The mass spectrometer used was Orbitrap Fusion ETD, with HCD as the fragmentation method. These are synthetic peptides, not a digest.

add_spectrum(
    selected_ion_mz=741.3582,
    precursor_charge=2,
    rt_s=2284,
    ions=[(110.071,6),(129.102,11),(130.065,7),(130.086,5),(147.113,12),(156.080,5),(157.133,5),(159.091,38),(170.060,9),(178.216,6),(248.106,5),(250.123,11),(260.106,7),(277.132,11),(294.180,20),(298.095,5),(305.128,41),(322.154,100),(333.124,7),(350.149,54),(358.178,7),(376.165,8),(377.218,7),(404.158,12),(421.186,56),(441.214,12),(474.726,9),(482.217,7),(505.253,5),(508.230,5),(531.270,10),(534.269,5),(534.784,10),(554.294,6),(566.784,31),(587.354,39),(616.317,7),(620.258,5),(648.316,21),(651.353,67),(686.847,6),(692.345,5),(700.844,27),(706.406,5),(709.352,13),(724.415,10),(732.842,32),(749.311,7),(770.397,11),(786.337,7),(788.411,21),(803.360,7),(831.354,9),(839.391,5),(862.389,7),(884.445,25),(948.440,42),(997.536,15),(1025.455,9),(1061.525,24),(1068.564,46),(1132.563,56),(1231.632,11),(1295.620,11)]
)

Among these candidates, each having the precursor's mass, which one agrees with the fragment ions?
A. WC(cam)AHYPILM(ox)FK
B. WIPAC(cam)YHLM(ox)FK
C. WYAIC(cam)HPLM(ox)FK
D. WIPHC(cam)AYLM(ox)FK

C.

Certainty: very high, 99%
Peak assignments: 322.154 a2, 651.353 y5, 421.186 b3, 1132.563 y9, 350.149 b2, 1068.564 y9-CH4SO, 948.440 y7, 587.354 y5-CH4SO, 159.091 immonium W, 732.842 p-NH3++, 566.784 y9++, 884.445 y7-CH4SO, 1061.525 y8, 648.316 y10++, 788.411 y6, 294.180 y2, 997.536 y8-CH4SO, 709.352 p-CH4SO++, 441.214 y3, 147.113 y1, 1295.620 y10, 129.102 y1-H2O, 1231.632 y10-CH4SO, 531.270 y8++, 534.784 y9-CH4SO++, 724.415 y6-CH4SO, 474.726 y7++, 831.354 b6, 616.317 y10-CH4SO++, 377.218 y3-CH4SO, 358.178 int. PLM(ox), 482.217 int. AIC(cam)H, 803.360 a6, 554.294 y4, 110.071 immonium H, 130.086 y1-NH3, 298.095 int. C(cam)H, 508.230 int. IC(cam)HP, 505.253 int. PLM(ox)F, 534.269 b4